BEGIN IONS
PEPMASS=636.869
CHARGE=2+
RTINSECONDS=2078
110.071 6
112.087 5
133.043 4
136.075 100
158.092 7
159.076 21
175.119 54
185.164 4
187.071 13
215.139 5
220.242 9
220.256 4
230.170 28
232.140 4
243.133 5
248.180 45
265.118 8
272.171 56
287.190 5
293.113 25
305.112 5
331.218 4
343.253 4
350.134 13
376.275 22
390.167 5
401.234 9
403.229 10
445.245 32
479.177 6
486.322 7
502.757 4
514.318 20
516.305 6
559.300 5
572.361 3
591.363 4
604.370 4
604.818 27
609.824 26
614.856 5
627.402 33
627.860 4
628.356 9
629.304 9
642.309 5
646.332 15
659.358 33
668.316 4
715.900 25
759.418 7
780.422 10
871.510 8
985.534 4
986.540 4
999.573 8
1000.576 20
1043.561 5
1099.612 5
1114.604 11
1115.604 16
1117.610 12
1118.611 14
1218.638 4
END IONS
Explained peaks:
y1: 175.119
y5: 646.332
y6: 759.418
y8: 986.540
b1: 287.190
b2: 401.234
b3: 514.318
b4: 627.402
b7: 985.534
y1-NH3: 158.092
y5-NH3: 629.304
a3: 486.322
precursor-H2O++: 627.860
precursor-NH3++: 628.356
immonium R-NH3: 112.087
immonium C(cam): 133.043
whole tag: 230.170
ID: [TMT6plex]-GNIIPTC[Carbamidomethyl]LR (near certain)
Backbone bonds with an ion: 6 of 8 | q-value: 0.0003 | Source protein: Adenylyl-sulfate reductase subunit alpha (DQK91_00230, A0A6P1ZPA3) | Position in protein: 328-336 | Species: Oceanidesulfovibrio marinus | Measured neutral mass: 1271.723 Da | Stretches of unproven order: P5-C7
Likely also present: [TMT6plex]-TIQLADIDR, 2+, precursor 637.37. Ions: y3 403.229, b3 572.361, b6 871.510, b8 1099.612

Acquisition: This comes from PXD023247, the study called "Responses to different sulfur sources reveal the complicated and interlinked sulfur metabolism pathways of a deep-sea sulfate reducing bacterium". The sample was obtained from Oceanidesulfovibrio marinus. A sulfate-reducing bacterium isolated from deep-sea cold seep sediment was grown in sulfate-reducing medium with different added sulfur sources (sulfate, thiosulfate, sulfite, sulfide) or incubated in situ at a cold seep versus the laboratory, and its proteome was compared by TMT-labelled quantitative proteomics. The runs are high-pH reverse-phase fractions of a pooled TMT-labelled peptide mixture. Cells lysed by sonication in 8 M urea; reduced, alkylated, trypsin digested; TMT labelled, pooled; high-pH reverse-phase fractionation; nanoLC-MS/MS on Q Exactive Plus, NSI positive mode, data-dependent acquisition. Recorded for this sample: run type: fraction series; strain: CS1; material: cells. Enzymatic digestion was performed using trypsin. Tandem mass spectra were obtained on Q Exactive Plus by means of HCD fragmentation.